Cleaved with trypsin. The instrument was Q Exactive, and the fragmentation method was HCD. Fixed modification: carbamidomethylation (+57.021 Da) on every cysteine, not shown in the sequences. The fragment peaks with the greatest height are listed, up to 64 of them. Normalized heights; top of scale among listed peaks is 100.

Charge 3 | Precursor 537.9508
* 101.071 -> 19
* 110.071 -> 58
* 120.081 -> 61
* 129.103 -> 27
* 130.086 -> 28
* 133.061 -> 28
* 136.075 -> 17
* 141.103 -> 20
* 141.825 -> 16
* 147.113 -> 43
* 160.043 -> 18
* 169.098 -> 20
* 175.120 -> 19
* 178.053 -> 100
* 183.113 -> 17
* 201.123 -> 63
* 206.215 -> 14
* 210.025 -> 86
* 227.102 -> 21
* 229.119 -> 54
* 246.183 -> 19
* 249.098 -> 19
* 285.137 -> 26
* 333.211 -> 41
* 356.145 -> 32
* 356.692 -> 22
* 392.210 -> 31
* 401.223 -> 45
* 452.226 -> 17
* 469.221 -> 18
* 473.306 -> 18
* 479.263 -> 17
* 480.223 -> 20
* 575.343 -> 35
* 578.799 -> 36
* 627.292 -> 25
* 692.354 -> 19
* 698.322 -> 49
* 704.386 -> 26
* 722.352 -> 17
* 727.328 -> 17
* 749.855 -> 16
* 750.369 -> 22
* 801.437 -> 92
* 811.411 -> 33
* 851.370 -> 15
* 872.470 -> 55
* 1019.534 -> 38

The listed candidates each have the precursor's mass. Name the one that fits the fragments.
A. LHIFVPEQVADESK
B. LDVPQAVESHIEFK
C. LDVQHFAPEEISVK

LDVQHFAPEEISVK (C).

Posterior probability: 0.99
Peak assignments:
y1 +K: 147.113
y2 +V: 246.183
y3 +S: 333.211
y5 +EI: 575.343
y6 +E: 704.386
y7 +P: 801.437
y7(2+): 401.223
y8 +A: 872.470
y9 +F: 1019.534
y10(2+) +H: 578.799
y12(2+) +VQ: 692.354
b2 +LD: 229.119
b7: 811.411
y1-18: 129.103
y1-17: 130.086
y7-18(2+): 392.210
b6-18: 722.352
a2: 201.123
internal AP-28: 141.103
internal AP: 169.098
internal PE: 227.102
internal HF: 285.137
internal PEE: 356.145
internal DVQH: 480.223
imm. Q: 101.071
imm. H: 110.071
imm. F: 120.081